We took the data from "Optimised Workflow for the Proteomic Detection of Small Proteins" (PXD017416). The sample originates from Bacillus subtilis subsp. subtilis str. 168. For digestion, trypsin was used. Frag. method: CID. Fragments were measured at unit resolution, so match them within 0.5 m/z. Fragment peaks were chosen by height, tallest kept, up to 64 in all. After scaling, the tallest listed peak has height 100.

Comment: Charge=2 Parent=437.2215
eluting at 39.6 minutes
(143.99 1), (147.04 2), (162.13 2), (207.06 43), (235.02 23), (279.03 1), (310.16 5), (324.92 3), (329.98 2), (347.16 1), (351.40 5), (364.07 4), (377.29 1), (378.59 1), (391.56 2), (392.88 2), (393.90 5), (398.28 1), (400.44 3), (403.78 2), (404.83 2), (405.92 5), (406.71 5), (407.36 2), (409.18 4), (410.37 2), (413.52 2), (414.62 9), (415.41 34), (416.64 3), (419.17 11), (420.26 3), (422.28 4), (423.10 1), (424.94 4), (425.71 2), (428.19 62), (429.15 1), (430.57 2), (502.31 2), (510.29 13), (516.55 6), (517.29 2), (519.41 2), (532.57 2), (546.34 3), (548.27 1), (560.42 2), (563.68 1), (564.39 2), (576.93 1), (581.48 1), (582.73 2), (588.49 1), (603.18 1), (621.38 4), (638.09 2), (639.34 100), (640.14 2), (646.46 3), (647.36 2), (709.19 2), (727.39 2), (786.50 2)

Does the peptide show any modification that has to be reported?
No, there is none to report.

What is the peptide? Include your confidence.
SFETVYK (prob. 0.99)

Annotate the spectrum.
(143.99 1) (?), (147.04 2) (?), (162.13 2) (?), (207.06 43) (a2), (235.02 23) (b2), (279.03 1) (?), (310.16 5) (y2), (324.92 3) (?), (329.98 2) (?), (347.16 1) (?), (351.40 5) (?), (364.07 4) (b3), (377.29 1) (?), (378.59 1) (?), (391.56 2) (?), (392.88 2) (?), (393.90 5) (?), (398.28 1) (?), (400.44 3) (?), (403.78 2) (?), (404.83 2) (?), (405.92 5) (?), (406.71 5) (?), (407.36 2) (?), (409.18 4) (y3), (410.37 2) (y3+i), (413.52 2) (?), (414.62 9) (?), (415.41 34) (?), (416.64 3) (?), (419.17 11) (?), (420.26 3) (?), (422.28 4) (?), (423.10 1) (?), (424.94 4) (?), (425.71 2) (?), (428.19 62) (prec-H2O^2), (429.15 1) (?), (430.57 2) (?), (502.31 2) (?), (510.29 13) (y4), (516.55 6) (?), (517.29 2) (?), (519.41 2) (?), (532.57 2) (?), (546.34 3) (b5-H2O), (548.27 1) (?), (560.42 2) (?), (563.68 1) (?), (564.39 2) (?), (576.93 1) (?), (581.48 1) (?), (582.73 2) (?), (588.49 1) (?), (603.18 1) (?), (621.38 4) (y5-H2O), (638.09 2) (?), (639.34 100) (y5), (640.14 2) (y5+i), (646.46 3) (?), (647.36 2) (?), (709.19 2) (b6-H2O), (727.39 2) (?), (786.50 2) (?)